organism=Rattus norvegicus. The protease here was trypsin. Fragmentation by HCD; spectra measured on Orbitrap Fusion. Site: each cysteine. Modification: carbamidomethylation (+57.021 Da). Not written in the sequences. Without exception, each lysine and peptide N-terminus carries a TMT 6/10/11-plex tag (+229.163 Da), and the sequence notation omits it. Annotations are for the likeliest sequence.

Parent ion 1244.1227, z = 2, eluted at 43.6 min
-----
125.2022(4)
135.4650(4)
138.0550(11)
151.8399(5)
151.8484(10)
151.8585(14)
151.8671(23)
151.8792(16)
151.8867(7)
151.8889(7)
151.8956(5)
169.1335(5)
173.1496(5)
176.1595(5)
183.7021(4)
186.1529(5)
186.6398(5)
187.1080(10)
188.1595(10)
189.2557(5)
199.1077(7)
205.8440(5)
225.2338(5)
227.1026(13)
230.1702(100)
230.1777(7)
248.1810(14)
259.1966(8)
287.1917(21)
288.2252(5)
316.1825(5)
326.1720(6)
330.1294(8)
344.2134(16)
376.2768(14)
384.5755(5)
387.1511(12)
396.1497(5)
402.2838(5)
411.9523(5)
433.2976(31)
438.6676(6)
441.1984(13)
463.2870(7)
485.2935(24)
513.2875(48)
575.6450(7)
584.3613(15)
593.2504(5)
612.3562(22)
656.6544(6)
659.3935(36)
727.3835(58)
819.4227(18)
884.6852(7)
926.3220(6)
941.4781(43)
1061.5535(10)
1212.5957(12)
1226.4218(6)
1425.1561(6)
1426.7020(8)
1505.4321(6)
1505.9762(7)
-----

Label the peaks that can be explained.
y1 +K	376.28
y2 +G	433.30
y4 +PE	659.39
y5 +C	819.42
y7 +IE	1061.55
b1 +G	287.19
b3 +PE	513.29
b4 +V	612.36
b5 +D	727.38
b7 +VD	941.48
b10 +VGD	1212.60
b12 +VD	1426.70
a1	259.20
a3	485.29
a4	584.36
internal PE-CO	199.11
internal PE	227.10
internal PEV	326.17
internal DVD	330.13
internal DVGD	387.15
internal PEVD	441.20
intact tag	230.17

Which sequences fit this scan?
GPEVDVDVGDVDIECPEGK
Match probability: 0.99

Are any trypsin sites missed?
Count: 0.

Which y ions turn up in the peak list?
y1, y2, y4, y5 and y7.